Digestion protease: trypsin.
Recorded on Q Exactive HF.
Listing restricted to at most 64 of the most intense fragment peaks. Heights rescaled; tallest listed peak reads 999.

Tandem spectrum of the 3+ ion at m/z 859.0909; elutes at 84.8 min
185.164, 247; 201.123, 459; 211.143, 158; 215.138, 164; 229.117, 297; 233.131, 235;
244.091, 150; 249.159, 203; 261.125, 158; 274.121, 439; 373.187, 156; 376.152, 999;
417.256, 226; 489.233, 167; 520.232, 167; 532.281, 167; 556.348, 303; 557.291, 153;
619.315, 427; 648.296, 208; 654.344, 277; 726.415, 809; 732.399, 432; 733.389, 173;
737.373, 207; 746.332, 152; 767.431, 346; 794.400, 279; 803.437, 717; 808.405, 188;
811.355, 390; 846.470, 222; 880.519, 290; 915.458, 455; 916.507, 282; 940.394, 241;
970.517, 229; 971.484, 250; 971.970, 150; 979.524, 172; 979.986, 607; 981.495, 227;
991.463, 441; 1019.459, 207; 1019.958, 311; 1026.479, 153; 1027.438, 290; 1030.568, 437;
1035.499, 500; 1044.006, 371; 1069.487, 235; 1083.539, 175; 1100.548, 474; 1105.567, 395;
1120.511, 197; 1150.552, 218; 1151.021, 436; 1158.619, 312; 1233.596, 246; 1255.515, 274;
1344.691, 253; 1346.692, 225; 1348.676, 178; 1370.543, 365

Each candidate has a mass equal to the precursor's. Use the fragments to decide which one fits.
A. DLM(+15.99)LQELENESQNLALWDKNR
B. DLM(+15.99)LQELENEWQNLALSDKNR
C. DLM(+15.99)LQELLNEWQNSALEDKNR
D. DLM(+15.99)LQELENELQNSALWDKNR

DLM(+15.99)LQELENEWQNLALSDKNR, option B. How many b and y ions match? 13 for A, 19 for B, 10 for C and 13 for D.

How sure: almost certain, 99%
Labelled peaks:
m/z 376.152: b3+
m/z 803.437: y7+
m/z 979.986: y16++
m/z 1035.499: y17-NH3++
m/z 1100.548: y18++
m/z 201.123: a2+
m/z 915.458: y15++
m/z 1030.568: y9+
m/z 732.399: y6+
m/z 619.315: y5+
m/z 1044.006: y17++
m/z 1158.619: y10+
m/z 229.117: b2+
m/z 916.507: y8+
m/z 794.400: y13++
m/z 1344.691: y11+
m/z 971.484: y16-NH3++
m/z 233.131: internal-LM(+15.99)-CO
m/z 417.256: y3+
m/z 737.373: y12++
m/z 489.233: b4+
m/z 532.281: y4+
m/z 261.125: internal-LM(+15.99)
m/z 746.332: b6+
m/z 244.091: internal-EN